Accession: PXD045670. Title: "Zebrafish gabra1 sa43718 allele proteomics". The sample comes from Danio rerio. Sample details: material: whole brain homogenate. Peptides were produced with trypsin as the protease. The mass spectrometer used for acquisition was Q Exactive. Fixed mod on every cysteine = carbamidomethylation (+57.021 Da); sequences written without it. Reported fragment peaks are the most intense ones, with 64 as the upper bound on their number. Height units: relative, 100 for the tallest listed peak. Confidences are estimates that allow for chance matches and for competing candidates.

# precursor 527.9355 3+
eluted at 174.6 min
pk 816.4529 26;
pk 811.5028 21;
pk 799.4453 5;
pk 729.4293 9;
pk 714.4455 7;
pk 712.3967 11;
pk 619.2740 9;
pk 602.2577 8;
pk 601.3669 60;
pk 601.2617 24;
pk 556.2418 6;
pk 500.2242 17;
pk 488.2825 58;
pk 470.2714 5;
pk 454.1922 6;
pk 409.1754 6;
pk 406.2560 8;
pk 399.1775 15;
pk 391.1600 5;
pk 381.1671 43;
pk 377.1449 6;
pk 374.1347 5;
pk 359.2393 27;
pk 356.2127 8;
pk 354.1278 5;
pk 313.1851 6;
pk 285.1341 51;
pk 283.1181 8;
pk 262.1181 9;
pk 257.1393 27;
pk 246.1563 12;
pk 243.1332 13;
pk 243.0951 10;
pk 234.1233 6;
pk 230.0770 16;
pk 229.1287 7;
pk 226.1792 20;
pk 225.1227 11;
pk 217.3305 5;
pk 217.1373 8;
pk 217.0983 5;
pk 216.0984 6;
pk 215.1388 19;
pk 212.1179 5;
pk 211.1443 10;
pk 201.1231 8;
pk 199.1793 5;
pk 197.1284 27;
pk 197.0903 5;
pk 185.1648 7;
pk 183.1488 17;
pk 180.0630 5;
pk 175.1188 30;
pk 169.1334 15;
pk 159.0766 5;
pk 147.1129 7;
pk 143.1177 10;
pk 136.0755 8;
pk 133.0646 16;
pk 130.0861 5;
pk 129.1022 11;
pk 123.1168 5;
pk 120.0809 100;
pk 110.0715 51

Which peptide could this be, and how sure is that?
#1 ELDNFFSQLEIAR [firm, 99%]

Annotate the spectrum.
120.0809: imm F | 175.1188: y1 | 215.1388: a2 | 216.0984: internal SQ | 225.1227: b2-H2O | 229.1287: y2-NH3 | 230.0770: internal DN | 234.1233: internal NF-CO | 243.1332: b2 | 246.1563: y2 | 262.1181: internal NF | 356.2127: y6-H2O++ | 359.2393: y3 | 377.1449: internal DNF | 454.1922: b4-H2O | 470.2714: y4-H2O | 488.2825: y4 | 601.2617: b5-H2O | 601.3669: y5 | 619.2740: b5 | 712.3967: y6-NH3 | 729.4293: y6 | 816.4529: y7

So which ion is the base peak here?
The peak at m/z 120.0809 belongs to imm F, i.e. the immonium ion of phenylalanine.